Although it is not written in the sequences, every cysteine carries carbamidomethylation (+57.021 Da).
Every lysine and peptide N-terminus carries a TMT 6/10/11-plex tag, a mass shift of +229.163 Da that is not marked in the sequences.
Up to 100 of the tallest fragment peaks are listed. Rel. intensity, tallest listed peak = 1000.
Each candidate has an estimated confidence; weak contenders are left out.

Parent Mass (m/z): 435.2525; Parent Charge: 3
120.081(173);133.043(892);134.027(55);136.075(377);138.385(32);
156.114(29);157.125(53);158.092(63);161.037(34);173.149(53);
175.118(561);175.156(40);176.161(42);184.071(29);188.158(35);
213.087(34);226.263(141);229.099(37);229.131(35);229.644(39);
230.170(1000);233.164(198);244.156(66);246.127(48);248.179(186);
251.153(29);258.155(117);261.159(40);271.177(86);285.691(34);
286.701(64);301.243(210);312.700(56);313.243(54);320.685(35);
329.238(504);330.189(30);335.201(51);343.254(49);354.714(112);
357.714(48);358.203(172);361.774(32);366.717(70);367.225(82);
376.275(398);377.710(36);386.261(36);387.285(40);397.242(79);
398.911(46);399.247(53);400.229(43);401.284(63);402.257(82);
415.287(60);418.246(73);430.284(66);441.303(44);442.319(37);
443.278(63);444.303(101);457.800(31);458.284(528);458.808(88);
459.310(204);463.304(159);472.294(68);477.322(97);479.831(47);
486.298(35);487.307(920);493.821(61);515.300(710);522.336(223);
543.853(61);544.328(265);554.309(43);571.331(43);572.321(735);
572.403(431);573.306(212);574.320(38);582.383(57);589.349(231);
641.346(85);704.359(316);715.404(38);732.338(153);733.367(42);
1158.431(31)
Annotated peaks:
ion	m/z
cleaved tag	230.170
a3	487.307
C(cam) immonium	133.043
b4	572.321
b3	515.300
b2	458.284
b1	329.238
y3	572.403
y1	376.275
a4	544.328
a1	301.243
y2	459.310
y4-NH3++	358.203
y4++	366.717
a2	430.284
y3++	286.701
y4-H2O++	357.714
y2-H2O	441.303
b4-H2O	554.309
y4-NH3	715.404
Peptide: VEGGCLT(-h2o)K, probability 0.45 or VEGGCIT(-h2o)K, probability 0.45
The I/L forms fit the peaks equally well.
Precursor neutral mass: 1302.736 Da

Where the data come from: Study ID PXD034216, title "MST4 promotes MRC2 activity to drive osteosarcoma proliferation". Material from Homo sapiens was analysed. Digestion of the proteins employed trypsin. MS instrument: Orbitrap Fusion | fragmentation: HCD.